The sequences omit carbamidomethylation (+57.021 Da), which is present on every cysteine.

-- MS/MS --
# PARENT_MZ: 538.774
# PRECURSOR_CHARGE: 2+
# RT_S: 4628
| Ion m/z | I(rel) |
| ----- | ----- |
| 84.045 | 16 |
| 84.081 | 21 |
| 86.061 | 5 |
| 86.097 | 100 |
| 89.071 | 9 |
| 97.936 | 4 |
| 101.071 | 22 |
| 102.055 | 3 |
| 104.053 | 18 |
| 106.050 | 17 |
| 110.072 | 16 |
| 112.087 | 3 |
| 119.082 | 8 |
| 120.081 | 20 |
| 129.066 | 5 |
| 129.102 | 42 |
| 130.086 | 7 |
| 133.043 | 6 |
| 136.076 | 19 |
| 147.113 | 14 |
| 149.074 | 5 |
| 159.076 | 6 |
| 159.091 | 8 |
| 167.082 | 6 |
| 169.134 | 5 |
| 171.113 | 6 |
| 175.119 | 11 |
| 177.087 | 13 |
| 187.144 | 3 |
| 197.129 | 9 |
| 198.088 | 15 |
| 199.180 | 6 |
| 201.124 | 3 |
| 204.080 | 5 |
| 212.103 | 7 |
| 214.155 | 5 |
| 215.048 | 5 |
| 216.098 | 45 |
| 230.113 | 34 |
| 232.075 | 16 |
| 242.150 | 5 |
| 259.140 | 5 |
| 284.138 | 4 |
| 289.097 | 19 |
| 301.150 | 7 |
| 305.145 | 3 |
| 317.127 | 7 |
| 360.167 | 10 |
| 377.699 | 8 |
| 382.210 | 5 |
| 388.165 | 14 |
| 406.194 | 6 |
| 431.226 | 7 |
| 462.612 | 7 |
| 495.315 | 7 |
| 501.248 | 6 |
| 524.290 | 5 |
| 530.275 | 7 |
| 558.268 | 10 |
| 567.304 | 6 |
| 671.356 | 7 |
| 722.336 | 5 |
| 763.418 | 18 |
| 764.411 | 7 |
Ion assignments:
- y1 +S, 106.050
- y2 +A, 177.087
- y3 +Q, 305.145
- y4 +T, 406.194
- b2 +AC, 232.075
- b3 +G, 289.097
- b4 +V, 388.165
- b5 +I, 501.248
- b6 +G, 558.268
- b7 +I, 671.356
- y2-H2O, 159.076
- a2, 204.080
- a6, 530.275
- internal-TQA, 301.150
- internal-CGV, 317.127
- Imm-Q-NH3, 84.045
- Imm-L/I, 86.097
- Imm-Q, 101.071
- Imm-C(cam), 133.043
Best candidate: ACGVIGITQAS
Match confidence: firm
Backbone bonds with an ion: 9 of 10; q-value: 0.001; Source protein: Superoxide dismutase [Cu-Zn] (NEMVEDRAFT_v1g165732, A7S2P2); Protein positions: 146-156; Taxon: Nematostella vectensis; Peptide ends: one end was not made by the enzyme; Residues the ladder does not order: A1-C2

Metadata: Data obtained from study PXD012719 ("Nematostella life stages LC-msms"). Taxon: Nematostella vectensis. Proteins were subjected to digestion with trypsin. Fragmentation was carried out by HCD, with Q Exactive as the instrument.